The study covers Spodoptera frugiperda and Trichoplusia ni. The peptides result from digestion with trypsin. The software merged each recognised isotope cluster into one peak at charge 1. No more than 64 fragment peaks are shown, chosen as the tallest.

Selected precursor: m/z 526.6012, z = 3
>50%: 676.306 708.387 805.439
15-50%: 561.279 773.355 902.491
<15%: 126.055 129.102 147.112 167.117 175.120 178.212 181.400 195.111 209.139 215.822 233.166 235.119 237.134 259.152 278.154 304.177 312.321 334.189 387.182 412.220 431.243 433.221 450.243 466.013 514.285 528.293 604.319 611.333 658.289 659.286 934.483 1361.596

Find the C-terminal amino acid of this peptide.
Lysine (K).

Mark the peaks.
676.306 b(5); 708.387 y(6); 805.439 y(7); 902.491 y(8); 773.355 b(6); 561.279 b(4); 611.333 y(5); 433.221 b(3); 304.177 b(2); 235.119 internal-PH; 129.102 y(1)-H2O; 278.154 y(2); 514.285 y(4); 147.112 y(1); 528.293 internal-PPPHV; 237.134 internal-HV; 387.182 b(6)^2; 431.243 internal-PPHV; 334.189 internal-PHV; 658.289 b(5)-H2O; 167.117 internal-PP-CO; 195.111 internal-PP; 209.139 internal-HV-CO

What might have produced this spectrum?
RFEQDPPPPHVMK [very strong, 99%]

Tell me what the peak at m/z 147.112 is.
Assignment for m/z 147.112: y(1), i.e. the last residue (K), charge 1+.

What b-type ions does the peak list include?
b2, b3, b4, b5 and b6.

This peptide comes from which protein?
Phosphatidylinositol 4-kinase type 2 (LOC113499295, A0A7E5W4U0, Trichoplusia ni), residues 244 to 256.